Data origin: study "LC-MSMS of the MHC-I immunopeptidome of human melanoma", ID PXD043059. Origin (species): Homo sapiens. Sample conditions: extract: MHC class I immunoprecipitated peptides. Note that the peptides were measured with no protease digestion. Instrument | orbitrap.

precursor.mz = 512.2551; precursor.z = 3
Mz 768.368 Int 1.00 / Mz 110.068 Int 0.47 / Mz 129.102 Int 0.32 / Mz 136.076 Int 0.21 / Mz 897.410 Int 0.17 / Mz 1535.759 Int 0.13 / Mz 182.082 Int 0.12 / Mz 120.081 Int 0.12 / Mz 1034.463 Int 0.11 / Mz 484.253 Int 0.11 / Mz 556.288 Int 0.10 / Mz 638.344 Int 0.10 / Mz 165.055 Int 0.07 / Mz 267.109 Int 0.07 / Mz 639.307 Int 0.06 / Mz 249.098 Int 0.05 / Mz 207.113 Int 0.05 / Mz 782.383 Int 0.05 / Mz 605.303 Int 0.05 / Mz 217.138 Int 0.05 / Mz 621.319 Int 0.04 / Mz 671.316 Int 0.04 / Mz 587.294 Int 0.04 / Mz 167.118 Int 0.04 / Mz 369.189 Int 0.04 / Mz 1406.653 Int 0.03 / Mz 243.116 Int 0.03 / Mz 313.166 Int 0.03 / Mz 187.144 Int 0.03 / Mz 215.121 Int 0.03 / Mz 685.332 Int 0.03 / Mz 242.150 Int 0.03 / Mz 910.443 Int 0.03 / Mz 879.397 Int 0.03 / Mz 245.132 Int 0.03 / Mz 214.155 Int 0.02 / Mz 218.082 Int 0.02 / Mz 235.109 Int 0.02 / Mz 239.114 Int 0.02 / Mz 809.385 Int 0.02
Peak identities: y(1) +Y (182.082), y(4) +RAF (556.288), y(5) +D (671.316), y(6) +P (768.368), y(7) +E (897.410), y(8) +H (1034.463), y(11) +MLQ (1406.653), b(5) (638.344), y(7)-H2O (879.397), b(2)-NH3 (243.116), b(5)-NH3 (621.319), LQ-CO internal (214.155), ML-CO internal (217.138), HE-CO internal (239.114), LQ internal (242.150), ML internal (245.132), HE-H2O internal (249.098), HE internal (267.109), PDR internal (369.189), PDRAF internal (587.294), Imm-F (120.081), Imm-Y (136.076)
Top candidate: KMLQHEPDRAFY
Posterior probability: 0.99
PTMs: none
Chemical formula: C69H103N19O19S
Calculated monoisotopic mass: 1533.7398 Da
Precursor mass error: +2.4 ppm
Intensity explained: 61%
Backbone bonds with an ion: 7 of 11
Protein match: Protein pelota homolog (PELO, Q9BRX2)
Location: 283-294
Taxon: Homo sapiens
Precursor neutral mass: 1533.743 Da